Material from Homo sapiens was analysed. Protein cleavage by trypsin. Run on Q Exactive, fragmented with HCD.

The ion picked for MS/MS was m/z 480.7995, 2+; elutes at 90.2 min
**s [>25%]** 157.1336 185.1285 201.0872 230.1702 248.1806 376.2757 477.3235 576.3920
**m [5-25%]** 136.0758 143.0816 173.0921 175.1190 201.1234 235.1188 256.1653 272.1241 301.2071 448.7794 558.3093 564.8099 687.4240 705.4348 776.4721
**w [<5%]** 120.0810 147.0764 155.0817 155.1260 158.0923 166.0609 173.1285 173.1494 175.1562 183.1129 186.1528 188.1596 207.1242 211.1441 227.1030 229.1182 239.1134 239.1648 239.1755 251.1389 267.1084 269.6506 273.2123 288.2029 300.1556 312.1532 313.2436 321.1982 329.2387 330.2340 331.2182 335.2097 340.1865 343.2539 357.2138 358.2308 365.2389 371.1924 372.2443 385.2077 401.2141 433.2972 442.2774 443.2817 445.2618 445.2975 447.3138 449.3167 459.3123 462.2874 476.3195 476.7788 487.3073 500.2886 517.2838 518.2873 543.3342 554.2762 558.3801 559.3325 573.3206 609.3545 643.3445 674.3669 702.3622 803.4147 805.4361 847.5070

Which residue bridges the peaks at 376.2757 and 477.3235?
The step is 101.0478; threonine (T) has residue mass 101.0477 and matches it.

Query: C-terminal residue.
That is lysine (K).

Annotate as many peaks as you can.
y1: 376.2757
y2: 477.3235
y3: 576.3920
y4: 705.4348
y5: 776.4721
y6: 847.5070
b2: 185.1285
b3: 256.1653
b4: 385.2077
y2-H2O: 459.3123
y3-H2O: 558.3801
y4-H2O: 687.4240
a2: 157.1336
a4: 357.2138
int AA: 143.0816
int AE-CO: 173.0921
int VT-CO: 173.1285
int VT-H2O: 183.1129
int AE: 201.0872
int VT: 201.1234
int EV: 229.1182
int AAE: 272.1241
int AEV: 300.1556
int AAEV: 371.1924
whole tag: 230.1702

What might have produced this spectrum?
LAAEVTK(tmt)
Assignment confidence: firm
Alternatives: none